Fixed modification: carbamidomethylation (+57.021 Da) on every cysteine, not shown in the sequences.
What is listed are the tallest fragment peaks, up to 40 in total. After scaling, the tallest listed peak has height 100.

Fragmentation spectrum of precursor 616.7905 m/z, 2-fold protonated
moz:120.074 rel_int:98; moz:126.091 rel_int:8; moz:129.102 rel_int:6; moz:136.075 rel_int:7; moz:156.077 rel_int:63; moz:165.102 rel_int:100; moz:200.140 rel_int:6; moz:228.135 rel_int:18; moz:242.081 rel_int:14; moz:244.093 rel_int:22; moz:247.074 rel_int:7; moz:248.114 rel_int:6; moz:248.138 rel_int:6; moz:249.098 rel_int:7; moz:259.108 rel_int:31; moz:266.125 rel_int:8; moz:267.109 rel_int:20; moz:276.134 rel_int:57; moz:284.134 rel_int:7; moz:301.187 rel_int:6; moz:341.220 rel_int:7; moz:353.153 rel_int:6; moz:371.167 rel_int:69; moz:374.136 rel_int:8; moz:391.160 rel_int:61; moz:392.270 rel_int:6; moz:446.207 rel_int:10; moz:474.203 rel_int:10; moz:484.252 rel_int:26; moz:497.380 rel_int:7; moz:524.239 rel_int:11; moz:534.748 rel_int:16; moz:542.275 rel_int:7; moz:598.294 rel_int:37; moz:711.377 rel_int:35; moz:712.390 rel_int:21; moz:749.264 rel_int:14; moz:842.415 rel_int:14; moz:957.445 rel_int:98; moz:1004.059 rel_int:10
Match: FQDMLNISQH
Confidence in the match: firm
Lower-ranked matches: -
PTMs: none | Elemental formula: C53H81N15O17S | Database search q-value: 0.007 | Protein match: Merozoite surface protein 1 (MSP1, Q8I0U8) | Location: 1602-1611 | Peptide ends: one end was not made by the enzyme | Stretches of unproven order: F1-Q2
Labelled peaks: 156.077 y1; 200.140 LN-CO internal; 228.135 LN internal; 244.093 QD internal; 247.074 DM internal; 248.138 a2; 259.108 b2-NH3; 266.125 y2-H2O; 267.109 y2-NH3; 276.134 b2; 284.134 y2; 341.220 LNI internal; 353.153 y3-H2O; 371.167 y3; 374.136 b3-NH3; 391.160 b3; 474.203 DMLN internal; 484.252 y4; 598.294 y5; 711.377 y6; 842.415 y7; 957.445 y8

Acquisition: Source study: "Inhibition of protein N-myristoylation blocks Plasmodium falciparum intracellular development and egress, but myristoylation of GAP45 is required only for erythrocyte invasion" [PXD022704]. Organism: Plasmodium falciparum 3D7. Experimental condition: strain: 3D7; material: schizont-stage parasites (saponin-lysed infected erythrocytes); treatment: vehicle (DMSO); time: 11 hours labelling, 34 to 45 hours post-invasion; medium: RPMI 1640 with Albumax II; extract: YnMyr-labelled proteins, neutravidin enriched. The protein sample was treated with trypsin for digestion. Instrument: Q Exactive.